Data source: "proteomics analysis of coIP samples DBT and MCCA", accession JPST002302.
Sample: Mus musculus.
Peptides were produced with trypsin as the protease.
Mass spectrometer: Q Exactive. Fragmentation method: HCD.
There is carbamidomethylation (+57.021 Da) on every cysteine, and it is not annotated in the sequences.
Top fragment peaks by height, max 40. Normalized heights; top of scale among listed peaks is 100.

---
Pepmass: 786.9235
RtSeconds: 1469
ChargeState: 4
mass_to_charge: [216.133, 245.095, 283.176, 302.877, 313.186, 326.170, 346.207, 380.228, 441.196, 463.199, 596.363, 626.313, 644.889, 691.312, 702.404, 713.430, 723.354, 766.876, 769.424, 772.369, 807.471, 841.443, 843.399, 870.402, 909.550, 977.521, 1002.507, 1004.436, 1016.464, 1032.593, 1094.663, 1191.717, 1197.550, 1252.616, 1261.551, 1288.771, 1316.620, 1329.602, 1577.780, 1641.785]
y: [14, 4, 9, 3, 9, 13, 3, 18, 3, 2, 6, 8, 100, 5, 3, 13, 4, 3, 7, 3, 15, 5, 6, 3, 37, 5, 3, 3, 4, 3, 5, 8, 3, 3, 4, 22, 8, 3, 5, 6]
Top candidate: SKPSKPSEPM(+15.99)FALDPIDPPGKPVPLNITR - 0.90
Modifications: oxidation on M10
Molecular formula: C142H230N36O42S
Precursor mass error: -1.3 ppm
Matched intensity: 79%
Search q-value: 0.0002
Protein: Titin (Ttn, A2ASS6)
Protein positions: 23131-23159
Organism: Mus musculus
Order taken from the database: S1-K2, S4-E8, P9-D14, P15-I16, G20-K21, P22-V23, P24-R29
Matched peaks:
713.430 → y6
909.550 → y8
1094.663 → y10
1191.717 → y11
596.363 → y11^2
1288.771 → y12
644.889 → y12^2
702.404 → y13^2
807.471 → y15^2
216.133 → b2
313.186 → b3
841.443 → b8
245.095 → int. PM(+15.99)
283.176 → int. PGK
326.170 → int. LDP
380.228 → int. PPGK
441.196 → int. DPID
463.199 → int. PM(+15.99)FA
626.313 → int. PSKPSE
691.312 → int. PM(+15.99)FALD